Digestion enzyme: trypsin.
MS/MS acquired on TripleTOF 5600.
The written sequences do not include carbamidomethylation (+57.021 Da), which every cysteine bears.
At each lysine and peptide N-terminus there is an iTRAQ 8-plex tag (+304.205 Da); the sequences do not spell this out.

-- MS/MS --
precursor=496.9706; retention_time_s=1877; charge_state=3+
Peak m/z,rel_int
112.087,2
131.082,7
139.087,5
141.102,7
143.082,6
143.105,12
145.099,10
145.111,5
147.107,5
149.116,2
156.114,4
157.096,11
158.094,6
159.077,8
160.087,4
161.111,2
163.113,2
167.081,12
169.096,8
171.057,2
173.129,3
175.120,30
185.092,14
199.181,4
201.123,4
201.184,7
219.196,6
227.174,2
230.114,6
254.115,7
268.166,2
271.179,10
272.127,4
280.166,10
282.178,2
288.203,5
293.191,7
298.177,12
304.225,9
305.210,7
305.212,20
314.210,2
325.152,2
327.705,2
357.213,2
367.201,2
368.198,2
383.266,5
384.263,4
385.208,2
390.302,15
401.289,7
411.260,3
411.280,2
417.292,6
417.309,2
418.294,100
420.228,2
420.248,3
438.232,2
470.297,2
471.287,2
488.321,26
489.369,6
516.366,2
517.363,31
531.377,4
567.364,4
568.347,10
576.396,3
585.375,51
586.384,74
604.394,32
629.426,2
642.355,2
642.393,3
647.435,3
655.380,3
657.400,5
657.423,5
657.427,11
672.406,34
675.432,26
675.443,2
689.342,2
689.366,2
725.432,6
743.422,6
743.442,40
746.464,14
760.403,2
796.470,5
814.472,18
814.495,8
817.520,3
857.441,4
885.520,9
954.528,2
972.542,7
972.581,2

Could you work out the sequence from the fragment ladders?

The precursor at m/z 496.9706, charge 3+, has a neutral mass of 1487.890 Da.

Here is the y series, read from the C-terminus and starting from water plus a proton (19.018):
y1 175.120: +156.102 = R
y2 288.203: +113.083 = L/I
y3 401.289: +113.086 = L/I
y4 488.321: +87.032 = S
y5 585.375: +97.054 = P
y6 672.406: +87.031 = S
y7 743.442: +71.036 = A
y8 814.472: +71.030 = A
y9 885.520: +71.048 = A
y10 972.542: +87.022 = S
End of the y ladder to MH+: 516.36 = tentatively L/I + V, after taking off the terminal +304.21, order unknown

b ions, from the N-terminus, starting at a proton (1.007):
b1 418.294: +417.287 = L/I with the terminal +304.21
b2 517.363: +99.069 = V
b3 604.394: +87.031 = S
b4 675.432: +71.038 = A
b5 746.464: +71.032 = A
b6 817.520: +71.056 = A

The peptide matched here is LVSAAASPSLIR; its mass is calculated as 1487.898 Da. Caveat: nothing in these steps tells L from I.

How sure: 99%
Ion assignments: 112.087 -> Imm-R-NH3, 131.082 -> int SA-CO, 143.082 -> int AA, 157.096 -> int SP-CO, 158.094 -> y1-NH3, 159.077 -> int SA, 167.081 -> int SP-H2O, 173.129 -> int SL-CO, 175.120 -> y1, 185.092 -> int SP, 199.181 -> int LI-CO, 201.123 -> int SL, 227.174 -> int LI, 230.114 -> int SAA, 254.115 -> int SPS-H2O, 271.179 -> y2-NH3, 272.127 -> int SPS, 280.166 -> int PSL-H2O, 288.203 -> y2, 293.191 -> y5^2, 298.177 -> int PSL, 305.212 -> cleaved tag, 314.210 -> int SLI, 327.705 -> y6-H2O^2, 384.263 -> y3-NH3, 385.208 -> int SPSL, 390.302 -> a1, 401.289 -> y3, 411.260 -> int PSLI, 418.294 -> b1, 471.287 -> y4-NH3, 488.321 -> y4, 489.369 -> a2, 517.363 -> b2, 567.364 -> y5-H2O, 568.347 -> y5-NH3, 576.396 -> a3, 585.375 -> y5, 586.384 -> b3-H2O, 604.394 -> b3, 655.380 -> y6-NH3, 657.423 -> b4-H2O, 672.406 -> y6, 675.432 -> b4, 725.432 -> y7-H2O, 743.442 -> y7, 746.464 -> b5, 796.470 -> y8-H2O, 814.472 -> y8, 817.520 -> b6, 885.520 -> y9, 954.528 -> y10-H2O, 972.542 -> y10